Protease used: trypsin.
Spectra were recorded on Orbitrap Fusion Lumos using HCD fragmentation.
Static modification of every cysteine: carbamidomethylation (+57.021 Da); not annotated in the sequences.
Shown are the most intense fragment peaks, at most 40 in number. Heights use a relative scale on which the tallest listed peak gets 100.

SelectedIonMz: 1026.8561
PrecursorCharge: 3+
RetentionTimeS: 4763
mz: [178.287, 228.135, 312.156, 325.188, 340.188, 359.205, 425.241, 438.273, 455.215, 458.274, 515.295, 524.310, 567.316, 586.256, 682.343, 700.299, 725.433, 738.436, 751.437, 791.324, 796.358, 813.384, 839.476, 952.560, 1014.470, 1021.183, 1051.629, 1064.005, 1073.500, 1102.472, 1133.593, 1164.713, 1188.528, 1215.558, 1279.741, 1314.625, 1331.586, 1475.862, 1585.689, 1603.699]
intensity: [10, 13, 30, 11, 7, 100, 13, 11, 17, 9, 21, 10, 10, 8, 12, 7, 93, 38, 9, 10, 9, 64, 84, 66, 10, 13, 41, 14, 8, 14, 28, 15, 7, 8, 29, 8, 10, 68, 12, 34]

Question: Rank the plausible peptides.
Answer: INPIEDMPYDE[Methyl]NGTPVDIVLNPLGVPSR
Est. probability: 0.85

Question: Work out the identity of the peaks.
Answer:
- y3, 359.205
- y4, 458.274
- y5, 515.295
- y7, 725.433
- y8, 839.476
- y9, 952.560
- y10, 1051.629
- y11, 1164.713
- y12, 1279.741
- y14, 1475.862
- y14^2, 738.436
- y21^2, 1133.593
- b2, 228.135
- b3, 325.188
- b4, 438.273
- b5, 567.316
- b6, 682.343
- b7, 813.384
- b9, 1073.500
- b10, 1188.528
- b11, 1331.586
- b14, 1603.699
- b7-NH3, 796.358
- b14-H2O, 1585.689
- precursor-NH3^3, 1021.183
- internal PVD, 312.156
- internal PIE, 340.188
- internal PVDI, 425.241
- internal PIED, 455.215
- internal PVDIV, 524.310
- internal PIEDM, 586.256

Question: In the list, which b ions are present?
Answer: b2, b3, b4, b5, b6, b7, b9, b10, b11 and b14.

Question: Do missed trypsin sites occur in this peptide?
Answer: Count: 0.

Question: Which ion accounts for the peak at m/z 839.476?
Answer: The m/z 839.476 peak is y8, meaning the last 8 residues (NPLGVPSR), charge 1+.